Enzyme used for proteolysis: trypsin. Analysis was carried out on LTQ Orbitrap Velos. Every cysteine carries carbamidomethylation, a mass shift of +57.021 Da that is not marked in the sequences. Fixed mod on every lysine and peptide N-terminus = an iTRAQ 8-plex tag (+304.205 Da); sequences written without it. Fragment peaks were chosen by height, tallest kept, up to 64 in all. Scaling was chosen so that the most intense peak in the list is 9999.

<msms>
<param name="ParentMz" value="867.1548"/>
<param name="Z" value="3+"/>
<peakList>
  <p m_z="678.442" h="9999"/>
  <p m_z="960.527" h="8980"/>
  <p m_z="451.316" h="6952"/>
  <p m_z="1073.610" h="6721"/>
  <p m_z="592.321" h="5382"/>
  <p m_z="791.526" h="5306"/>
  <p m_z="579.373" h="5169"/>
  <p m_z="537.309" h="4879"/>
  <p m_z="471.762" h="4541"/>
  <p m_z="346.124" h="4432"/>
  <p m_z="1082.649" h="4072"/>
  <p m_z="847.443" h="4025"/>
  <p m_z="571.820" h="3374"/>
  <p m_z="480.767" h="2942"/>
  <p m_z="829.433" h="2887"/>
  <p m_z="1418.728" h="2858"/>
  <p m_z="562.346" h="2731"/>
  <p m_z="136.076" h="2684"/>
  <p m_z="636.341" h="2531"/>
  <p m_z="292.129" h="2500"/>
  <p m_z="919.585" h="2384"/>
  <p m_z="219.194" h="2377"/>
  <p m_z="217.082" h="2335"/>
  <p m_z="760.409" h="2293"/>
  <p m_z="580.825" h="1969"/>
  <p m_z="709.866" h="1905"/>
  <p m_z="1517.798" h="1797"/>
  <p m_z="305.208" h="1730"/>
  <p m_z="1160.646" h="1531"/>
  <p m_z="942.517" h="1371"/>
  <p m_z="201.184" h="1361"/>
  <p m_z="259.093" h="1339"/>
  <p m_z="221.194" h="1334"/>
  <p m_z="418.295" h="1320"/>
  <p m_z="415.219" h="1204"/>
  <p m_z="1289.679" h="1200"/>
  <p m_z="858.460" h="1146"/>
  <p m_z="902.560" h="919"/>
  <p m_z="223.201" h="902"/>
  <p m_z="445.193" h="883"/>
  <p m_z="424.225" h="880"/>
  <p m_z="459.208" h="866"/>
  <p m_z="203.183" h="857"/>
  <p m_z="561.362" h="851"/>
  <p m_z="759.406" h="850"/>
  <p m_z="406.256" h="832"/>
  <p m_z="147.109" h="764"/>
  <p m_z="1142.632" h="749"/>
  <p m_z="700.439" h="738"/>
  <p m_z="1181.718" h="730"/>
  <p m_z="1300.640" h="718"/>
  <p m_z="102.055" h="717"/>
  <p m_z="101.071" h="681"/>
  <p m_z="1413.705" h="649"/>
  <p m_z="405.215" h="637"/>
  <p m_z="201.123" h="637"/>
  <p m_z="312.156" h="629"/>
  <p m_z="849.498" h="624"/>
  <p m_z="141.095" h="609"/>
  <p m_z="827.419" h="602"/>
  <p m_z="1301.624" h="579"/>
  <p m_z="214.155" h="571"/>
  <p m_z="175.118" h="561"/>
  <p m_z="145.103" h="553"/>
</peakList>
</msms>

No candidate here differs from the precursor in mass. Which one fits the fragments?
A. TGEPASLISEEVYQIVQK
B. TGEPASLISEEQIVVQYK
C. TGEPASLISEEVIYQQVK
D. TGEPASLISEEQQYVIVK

A, which is TGEPASLISEEVYQIVQK.

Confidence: confident, 99%
Labelled peaks:
- 101.07: immonium Q
- 102.06: immonium E
- 136.08: immonium Y
- 201.12: int SL
- 217.08: int SE
- 259.09: int EE
- 292.13: int YQ
- 346.12: int SEE
- 405.22: int YQI
- 406.26: b1
- 445.19: int SEEV
- 451.32: y1
- 459.21: int ISEE
- 561.36: y2-H2O
- 562.35: y2-NH3
- 579.37: y2
- 592.32: b3
- 678.44: y3
- 760.41: b5
- 791.53: y4
- 829.43: b6-H2O
- 847.44: b6
- 902.56: y5-NH3
- 919.59: y5
- 942.52: b7-H2O
- 960.53: b7
- 1073.61: b8
- 1082.65: y6
- 1142.63: b9-H2O
- 1160.65: b9
- 1181.72: y7
- 1289.68: b10
- 1418.73: b11
- 1517.80: b12